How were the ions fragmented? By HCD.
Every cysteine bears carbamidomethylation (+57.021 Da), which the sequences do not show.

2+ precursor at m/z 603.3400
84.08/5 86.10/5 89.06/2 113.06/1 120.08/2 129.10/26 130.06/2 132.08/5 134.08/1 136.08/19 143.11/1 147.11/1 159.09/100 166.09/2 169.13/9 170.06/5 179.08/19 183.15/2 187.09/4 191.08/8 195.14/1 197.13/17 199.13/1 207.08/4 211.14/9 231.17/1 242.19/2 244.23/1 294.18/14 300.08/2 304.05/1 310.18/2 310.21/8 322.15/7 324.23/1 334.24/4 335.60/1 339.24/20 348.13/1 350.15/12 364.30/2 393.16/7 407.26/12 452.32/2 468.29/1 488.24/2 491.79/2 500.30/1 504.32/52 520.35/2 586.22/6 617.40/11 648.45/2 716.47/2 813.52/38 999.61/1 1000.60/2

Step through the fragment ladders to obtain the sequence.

A neutral mass of 1204.665 Da follows from the precursor at m/z 603.3400 with charge 2+.

Take water plus a proton (19.018) as the start and read the y series from the C-terminus:
y1 166.09: +147.07 = F
y2 294.18: +128.09 = K
y3 407.26: +113.08 = L/I
y4 504.32: +97.06 = P
y5 617.40: +113.08 = L/I
y6 716.47: +99.07 = V
y7 813.52: +97.05 = P
y8 999.61: +186.09 = W
From: last y ion; to: whole peptide (MH+); difference: 206.06 = Y with the terminal +43.01

Beginning at a proton (1.007), read the b ions from the N-terminus:
b1 207.08: +206.07 = Y with the terminal +43.01
b2 393.16: +186.08 = W

With a calculated mass of 1204.664 Da, [+43.0058]-YWPVIPLKF is the matched peptide. The ladders do not distinguish L from I.

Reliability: 99%
Fragment matches: {"y1": 166.09, "y2": 294.18, "y3": 407.26, "y4": 504.32, "y5": 617.40, "y6": 716.47, "y7": 813.52, "y8": 999.61, "y8++": 500.30, "b1": 207.08, "b2": 393.16, "y8-NH3++": 491.79, "a1": 179.08, "int. PV-CO": 169.13, "int. IP-CO": 183.15, "int. PV": 197.13, "int. IP": 211.14, "int. LK": 242.19, "int. PVI": 310.21, "int. IPL": 324.23, "int. PLK": 339.24, "int. IPLK": 452.32, "int. PVIPL": 520.35, "int. PVIPLK": 648.45, "immonium K-NH3": 84.08, "immonium L/I": 86.10, "immonium F": 120.08, "immonium Y": 136.08, "immonium W": 159.09}